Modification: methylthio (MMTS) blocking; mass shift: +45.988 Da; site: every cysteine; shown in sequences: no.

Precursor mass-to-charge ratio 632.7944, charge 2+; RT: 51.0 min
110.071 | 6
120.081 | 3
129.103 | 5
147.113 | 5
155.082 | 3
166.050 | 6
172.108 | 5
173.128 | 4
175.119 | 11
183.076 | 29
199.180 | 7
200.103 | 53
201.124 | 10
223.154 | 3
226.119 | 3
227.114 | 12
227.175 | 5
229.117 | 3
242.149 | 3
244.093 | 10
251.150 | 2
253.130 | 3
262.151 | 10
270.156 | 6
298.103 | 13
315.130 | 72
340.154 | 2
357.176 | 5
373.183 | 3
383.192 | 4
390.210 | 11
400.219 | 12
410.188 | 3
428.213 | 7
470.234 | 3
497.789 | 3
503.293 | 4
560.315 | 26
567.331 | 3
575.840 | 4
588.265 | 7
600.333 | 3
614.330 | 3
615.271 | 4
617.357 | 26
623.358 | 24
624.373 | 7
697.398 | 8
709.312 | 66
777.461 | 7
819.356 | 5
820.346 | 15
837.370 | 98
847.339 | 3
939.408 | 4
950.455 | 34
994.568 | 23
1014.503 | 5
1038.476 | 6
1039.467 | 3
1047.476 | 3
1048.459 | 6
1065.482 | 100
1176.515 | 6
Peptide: AQDIQCGLQSR
Match confidence: secure
Calculated mass: 1263.5700 Da
Matched intensity: 74%
Species: Rattus norvegicus
Residues whose order the peaks leave open: A1-Q2
Matched peaks: 1065.482 = y9 | 837.370 = y7 | 315.130 = b3 | 709.312 = y6 | 200.103 = b2 | 950.455 = y8 | 183.076 = b2-NH3 | 560.315 = y5 | 820.346 = y7-NH3 | 298.103 = b3-NH3 | 400.219 = a4 | 175.119 = y1 | 390.210 = y3 | 262.151 = y2 | 201.124 = DI-CO internal | 244.093 = QD internal | 428.213 = b4 | 588.265 = y10-H2O²⁺ | 1048.459 = y9-NH3 | 1176.515 = y10-NH3 | 172.108 = a2 | 357.176 = QDI internal | 819.356 = y7-H2O | 503.293 = y4 | 229.117 = DI internal | 410.188 = y7-H2O²⁺ | 242.149 = IQ internal | 373.183 = y3-NH3 | 1047.476 = y9-H2O

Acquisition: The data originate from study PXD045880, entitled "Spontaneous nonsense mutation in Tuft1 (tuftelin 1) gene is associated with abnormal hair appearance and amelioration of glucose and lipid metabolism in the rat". Sample: Rattus norvegicus. Sample conditions: strain: BXH6 recombinant inbred; material: liver; genotype: wild type. Proteins were cut into peptides with trypsin. Instrument: Orbitrap Exploris 480, HCD.